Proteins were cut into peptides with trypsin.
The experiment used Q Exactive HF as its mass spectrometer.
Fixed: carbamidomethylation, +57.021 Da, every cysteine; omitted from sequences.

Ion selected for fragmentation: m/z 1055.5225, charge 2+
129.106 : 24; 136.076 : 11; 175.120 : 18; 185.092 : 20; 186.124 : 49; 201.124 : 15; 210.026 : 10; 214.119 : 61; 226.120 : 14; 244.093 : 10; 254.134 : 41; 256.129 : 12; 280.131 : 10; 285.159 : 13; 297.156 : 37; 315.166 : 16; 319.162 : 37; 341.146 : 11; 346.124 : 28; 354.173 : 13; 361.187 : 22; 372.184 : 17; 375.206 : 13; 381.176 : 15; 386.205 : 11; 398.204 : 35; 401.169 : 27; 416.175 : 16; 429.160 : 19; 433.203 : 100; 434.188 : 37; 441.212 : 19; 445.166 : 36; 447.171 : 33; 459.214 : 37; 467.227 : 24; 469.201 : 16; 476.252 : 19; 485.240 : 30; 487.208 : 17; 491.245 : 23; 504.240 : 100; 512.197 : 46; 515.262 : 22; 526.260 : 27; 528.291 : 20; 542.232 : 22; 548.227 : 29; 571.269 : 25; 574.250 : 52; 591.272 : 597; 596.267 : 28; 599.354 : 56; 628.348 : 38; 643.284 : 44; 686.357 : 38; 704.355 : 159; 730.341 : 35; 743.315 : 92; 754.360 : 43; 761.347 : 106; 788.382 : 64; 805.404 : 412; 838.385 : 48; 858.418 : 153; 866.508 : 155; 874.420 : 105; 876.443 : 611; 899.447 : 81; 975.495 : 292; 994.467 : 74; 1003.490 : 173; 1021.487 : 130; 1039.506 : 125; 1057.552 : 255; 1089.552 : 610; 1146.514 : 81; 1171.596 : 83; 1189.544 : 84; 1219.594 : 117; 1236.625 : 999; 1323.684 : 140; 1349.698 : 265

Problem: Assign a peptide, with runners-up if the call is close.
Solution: NVTTSEEIFNVATISANGDK, 99%

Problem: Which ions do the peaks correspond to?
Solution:
- 186.124: a_2
- 201.124: int(VT)
- 214.119: b_2
- 297.156: b_3-H2O
- 315.166: b_3
- 319.162: y_3
- 346.124: int(SEE)
- 361.187: int(FNV)
- 386.205: int(NVAT)
- 398.204: b_4-H2O
- 416.175: y_4-NH3
- 433.203: y_4
- 447.171: int(TSEE)
- 485.240: b_5-H2O
- 487.208: y_5-NH3
- 504.240: y_5
- 574.250: y_6-NH3
- 591.272: y_6
- 704.355: y_7
- 743.315: b_7-H2O
- 788.382: y_8-NH3
- 805.404: y_8
- 858.418: y_9-H2O
- 874.420: b_8
- 876.443: y_9
- 1021.487: b_9
- 1089.552: y_11
- 1219.594: y_12-NH3
- 1236.625: y_12
- 1349.698: y_13

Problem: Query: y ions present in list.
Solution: y3, y4, y5, y6, y7, y8, y9, y11, y12 and y13.